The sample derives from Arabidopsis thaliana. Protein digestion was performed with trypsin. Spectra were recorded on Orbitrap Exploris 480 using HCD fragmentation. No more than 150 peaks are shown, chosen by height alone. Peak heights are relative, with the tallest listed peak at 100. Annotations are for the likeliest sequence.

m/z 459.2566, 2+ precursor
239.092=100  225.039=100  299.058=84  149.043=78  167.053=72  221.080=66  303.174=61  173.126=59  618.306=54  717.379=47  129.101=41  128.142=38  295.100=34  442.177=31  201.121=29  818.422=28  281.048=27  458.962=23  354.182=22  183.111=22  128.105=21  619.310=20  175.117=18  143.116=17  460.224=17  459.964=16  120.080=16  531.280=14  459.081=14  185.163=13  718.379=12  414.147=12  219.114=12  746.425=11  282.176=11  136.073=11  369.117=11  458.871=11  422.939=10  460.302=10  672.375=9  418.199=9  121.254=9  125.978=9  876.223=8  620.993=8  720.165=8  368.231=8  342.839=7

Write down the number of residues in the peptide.
The peptide is 8 residues long.

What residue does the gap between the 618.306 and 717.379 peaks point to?
The difference is 99.073, which corresponds to valine (V), residue mass 99.068.

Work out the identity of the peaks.
175.117 = y1+ +R; 303.174 = y2+ +Q; 418.199 = y3+ +D; 531.280 = y4+ +L; 618.306 = y5+ +S; 717.379 = y6+ +V; 818.422 = y7+ +T; 201.121 = b2+ +VT; 183.111 = b2-H2O+; 282.176 = b3-H2O+; 173.126 = a2+; 619.310 = y5+ isotope; 718.379 = y6+ isotope

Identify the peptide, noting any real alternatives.
VTVSLDQR, almost certain, 99%

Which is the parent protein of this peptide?
SWI/SNF complex component SNF12 homolog (At5g14170, Q9FMT4), residues 265 to 272.

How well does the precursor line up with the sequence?
Calculated m/z 459.2562 implies an error of +0.9 ppm.

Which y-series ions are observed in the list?
y1, y2, y3, y4, y5, y6 and y7.